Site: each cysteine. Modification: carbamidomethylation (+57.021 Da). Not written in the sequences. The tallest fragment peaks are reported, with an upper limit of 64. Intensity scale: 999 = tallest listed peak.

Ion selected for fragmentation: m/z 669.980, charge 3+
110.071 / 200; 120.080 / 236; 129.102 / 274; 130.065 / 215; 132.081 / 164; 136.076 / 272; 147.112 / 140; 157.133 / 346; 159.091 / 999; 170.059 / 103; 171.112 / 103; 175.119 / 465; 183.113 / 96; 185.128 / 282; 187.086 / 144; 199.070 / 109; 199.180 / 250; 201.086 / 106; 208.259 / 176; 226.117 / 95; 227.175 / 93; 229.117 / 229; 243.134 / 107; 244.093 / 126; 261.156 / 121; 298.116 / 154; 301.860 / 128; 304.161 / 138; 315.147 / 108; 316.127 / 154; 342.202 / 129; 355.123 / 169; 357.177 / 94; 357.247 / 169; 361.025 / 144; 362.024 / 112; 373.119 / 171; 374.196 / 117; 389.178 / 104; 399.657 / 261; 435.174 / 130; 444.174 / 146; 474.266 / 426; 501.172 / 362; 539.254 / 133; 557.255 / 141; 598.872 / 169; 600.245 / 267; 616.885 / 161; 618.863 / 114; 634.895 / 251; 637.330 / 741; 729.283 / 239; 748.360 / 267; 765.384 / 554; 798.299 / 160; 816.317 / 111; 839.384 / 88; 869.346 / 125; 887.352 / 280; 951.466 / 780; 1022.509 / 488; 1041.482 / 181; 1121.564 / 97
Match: PCDQVESAVAWQYGIER
Estimated confidence: almost certain
Modified residues: only the fixed ones
Elemental formula: C87H130N24O29S
Calculated mass: 2006.9156 Da
Matched intensity: 56%
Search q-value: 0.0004
Residues whose order the peaks leave open: P1-D3, G14-I15
Fragment ions: 159.091 Imm-W, 951.466 y_7, 637.330 y_5, 765.384 y_6, 1022.509 y_8, 175.119 y_1, 474.266 y_4, 501.172 b_4, 887.352 b_8, 136.076 Imm-Y, 748.360 y_6-NH3, 600.245 b_5, 729.283 b_6, 229.117 VE internal, 373.119 b_3, 798.299 b_7-H2O, 304.161 y_2, 244.093 DQ internal, 869.346 b_8-H2O, 374.196 y_6-H2O++, 816.317 b_7, 315.147 WQ internal, 243.134 IE internal, 171.112 AV internal, 1121.564 y_9, 357.177 QVE internal

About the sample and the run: Cleaved with trypsin. For these measurements the instrument was Q Exactive and fragmentation was done by HCD.